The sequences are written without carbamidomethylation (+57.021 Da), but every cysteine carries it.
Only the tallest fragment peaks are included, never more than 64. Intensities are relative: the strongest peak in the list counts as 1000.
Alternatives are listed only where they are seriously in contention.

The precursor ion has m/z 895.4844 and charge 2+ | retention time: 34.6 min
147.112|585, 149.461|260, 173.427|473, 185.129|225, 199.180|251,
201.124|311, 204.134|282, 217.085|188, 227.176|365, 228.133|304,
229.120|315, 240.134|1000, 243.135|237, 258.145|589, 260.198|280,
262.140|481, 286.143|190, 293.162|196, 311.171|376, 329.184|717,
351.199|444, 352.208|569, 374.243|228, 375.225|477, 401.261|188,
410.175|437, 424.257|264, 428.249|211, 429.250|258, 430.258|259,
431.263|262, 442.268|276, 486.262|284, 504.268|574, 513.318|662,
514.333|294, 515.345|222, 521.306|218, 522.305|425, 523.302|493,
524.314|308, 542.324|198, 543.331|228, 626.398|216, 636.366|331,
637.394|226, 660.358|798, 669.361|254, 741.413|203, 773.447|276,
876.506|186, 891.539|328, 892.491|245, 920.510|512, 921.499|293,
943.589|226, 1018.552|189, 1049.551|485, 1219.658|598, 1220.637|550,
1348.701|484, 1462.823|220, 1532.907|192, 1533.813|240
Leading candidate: EKALEGLEFLGVELDK
Confidence: 0.99
Molecular formula: C81H132N18O27
Theoretical neutral mass: 1788.9509 Da
Matched intensity: 41%
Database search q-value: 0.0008
Protein: Acetate kinase (ackA, Q8RED7)
Protein positions: 341-356
Species: Fusobacterium nucleatum
Order taken from the database: E1-K2, G6-L7, G11-V12
Fragment matches: y1 147.112; b2-H2O 240.134; b2 258.145; y2 262.140; GVE internal 286.143; b3-H2O 311.171; b3 329.184; y3 375.225; b4-H2O 424.257; b4 442.268; y4-H2O 486.262; y4 504.268; y6 660.358; b7 741.413; y7 773.447; y8 920.510; y9 1049.551; y11 1219.658; y12 1348.701

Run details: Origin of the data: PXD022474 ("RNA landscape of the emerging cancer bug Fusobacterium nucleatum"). The sample was prepared from Fusobacterium nucleatum subsp. nucleatum ATCC 23726. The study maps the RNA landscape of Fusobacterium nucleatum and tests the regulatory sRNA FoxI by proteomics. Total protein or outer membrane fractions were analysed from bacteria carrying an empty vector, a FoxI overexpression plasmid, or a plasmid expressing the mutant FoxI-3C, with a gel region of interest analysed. Recorded for this sample: strain: ATCC 23726. Enzyme: trypsin. MS2 spectra: HCD, acquired on Orbitrap Fusion.